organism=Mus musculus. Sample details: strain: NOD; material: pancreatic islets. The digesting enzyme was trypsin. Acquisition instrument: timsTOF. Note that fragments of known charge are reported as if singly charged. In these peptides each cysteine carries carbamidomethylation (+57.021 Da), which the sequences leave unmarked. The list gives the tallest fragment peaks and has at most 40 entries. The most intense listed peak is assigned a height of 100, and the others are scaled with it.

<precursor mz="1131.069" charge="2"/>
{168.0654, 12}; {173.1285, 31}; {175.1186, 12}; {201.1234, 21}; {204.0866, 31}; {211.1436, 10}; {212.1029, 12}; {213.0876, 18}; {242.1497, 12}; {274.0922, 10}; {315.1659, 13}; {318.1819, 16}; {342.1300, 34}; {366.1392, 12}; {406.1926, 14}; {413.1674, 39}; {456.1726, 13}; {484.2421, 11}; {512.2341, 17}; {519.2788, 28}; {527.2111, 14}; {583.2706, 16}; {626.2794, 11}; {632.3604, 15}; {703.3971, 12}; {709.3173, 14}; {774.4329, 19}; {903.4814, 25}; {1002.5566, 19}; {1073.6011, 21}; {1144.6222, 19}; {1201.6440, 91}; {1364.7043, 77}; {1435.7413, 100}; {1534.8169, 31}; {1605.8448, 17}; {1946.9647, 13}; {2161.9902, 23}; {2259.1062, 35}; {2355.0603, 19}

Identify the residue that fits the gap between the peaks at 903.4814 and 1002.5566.
That is a gap of 99.0752, so it matches valine (V) (residue mass 99.0684).

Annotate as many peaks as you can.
[(406.1926, "y_4"), (519.2788, "y_5 +L"), (632.3604, "y_6 +I"), (703.3971, "y_7 +A"), (774.4329, "y_8 +A"), (903.4814, "y_9 +Q(deam)"), (1002.5566, "y_10 +V"), (1144.6222, "y_12 +AA"), (1201.6440, "y_13 +G"), (1364.7043, "y_14 +Y"), (1435.7413, "y_15 +A"), (1534.8169, "y_16 +V"), (1605.8448, "y_17 +A"), (1946.9647, "y_20 +PDE"), (201.1234, "b_2 +SI"), (315.1659, "b_3 +N"), (709.3173, "b_7-H2O"), (173.1285, "a_2"), (212.1029, "internal-NP"), (213.0876, "internal-PD"), (242.1497, "internal-AVA"), (342.1300, "internal-PDE"), (413.1674, "internal-PDEA"), (456.1726, "internal-NPDE"), (512.2341, "internal-PDEAV"), (583.2706, "internal-PDEAVA")]

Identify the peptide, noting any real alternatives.
SINPDEAVAYGAAVQ(deam)AAILSGDK
Match probability: 99%
Other contenders: -